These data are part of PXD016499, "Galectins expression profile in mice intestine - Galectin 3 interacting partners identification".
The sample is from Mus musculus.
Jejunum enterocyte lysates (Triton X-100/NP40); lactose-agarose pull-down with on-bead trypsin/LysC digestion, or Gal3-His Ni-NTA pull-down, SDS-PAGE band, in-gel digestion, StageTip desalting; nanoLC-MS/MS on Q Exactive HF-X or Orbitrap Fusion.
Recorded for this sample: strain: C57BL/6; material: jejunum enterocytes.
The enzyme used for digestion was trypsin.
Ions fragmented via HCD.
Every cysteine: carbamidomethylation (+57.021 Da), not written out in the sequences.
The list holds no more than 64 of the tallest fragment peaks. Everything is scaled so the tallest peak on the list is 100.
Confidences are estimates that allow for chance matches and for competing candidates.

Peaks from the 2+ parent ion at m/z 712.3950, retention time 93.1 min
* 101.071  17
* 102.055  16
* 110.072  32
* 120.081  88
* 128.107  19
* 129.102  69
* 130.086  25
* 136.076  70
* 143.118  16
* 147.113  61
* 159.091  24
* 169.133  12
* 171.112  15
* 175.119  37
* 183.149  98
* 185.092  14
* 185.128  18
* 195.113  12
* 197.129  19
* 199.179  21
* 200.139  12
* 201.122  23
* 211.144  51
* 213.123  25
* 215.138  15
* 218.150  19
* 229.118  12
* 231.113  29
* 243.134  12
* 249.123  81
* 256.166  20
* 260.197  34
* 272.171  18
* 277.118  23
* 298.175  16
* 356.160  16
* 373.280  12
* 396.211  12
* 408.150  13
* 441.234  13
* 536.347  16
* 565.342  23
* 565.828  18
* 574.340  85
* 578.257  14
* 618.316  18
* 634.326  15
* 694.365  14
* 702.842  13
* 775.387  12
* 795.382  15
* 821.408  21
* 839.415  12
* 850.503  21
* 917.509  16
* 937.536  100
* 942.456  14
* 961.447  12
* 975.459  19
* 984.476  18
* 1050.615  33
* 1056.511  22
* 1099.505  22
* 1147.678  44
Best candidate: EFPLSNTVYILK
Match confidence: 99%
Cleavages seen: 8 of 11 | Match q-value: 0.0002 | Protein: Baculoviral IAP repeat-containing protein 1a (Naip1, Q9QWK5) | Residues: 601-612 | Observed mass: 1422.775 Da | Order not shown by the fragments: E1-F2, N6-V8
Peaks accounted for:
* 101.071  17 none
* 102.055  16 a1
* 110.072  32 none
* 120.081  88 immonium F
* 128.107  19 none
* 129.102  69 y1-H2O
* 130.086  25 y1-NH3
* 136.076  70 immonium Y
* 143.118  16 none
* 147.113  61 y1
* 159.091  24 none
* 169.133  12 none
* 171.112  15 none
* 175.119  37 none
* 183.149  98 internal PL-CO
* 185.092  14 none
* 185.128  18 none
* 195.113  12 none
* 197.129  19 none
* 199.179  21 none
* 200.139  12 none
* 201.122  23 internal LS
* 211.144  51 internal PL
* 213.123  25 none
* 215.138  15 none
* 218.150  19 none
* 229.118  12 none
* 231.113  29 none
* 243.134  12 none
* 249.123  81 a2
* 256.166  20 none
* 260.197  34 y2
* 272.171  18 none
* 277.118  23 b2
* 298.175  16 internal PLS
* 356.160  16 b3-H2O
* 373.280  12 y3
* 396.211  12 none
* 408.150  13 none
* 441.234  13 none
* 536.347  16 y4
* 565.342  23 none
* 565.828  18 y10-NH3++
* 574.340  85 y10++
* 578.257  14 none
* 618.316  18 none
* 634.326  15 none
* 694.365  14 none
* 702.842  13 none
* 775.387  12 none
* 795.382  15 none
* 821.408  21 none
* 839.415  12 none
* 850.503  21 y7
* 917.509  16 none
* 937.536  100 y8
* 942.456  14 none
* 961.447  12 none
* 975.459  19 none
* 984.476  18 none
* 1050.615  33 y9
* 1056.511  22 none
* 1099.505  22 none
* 1147.678  44 y10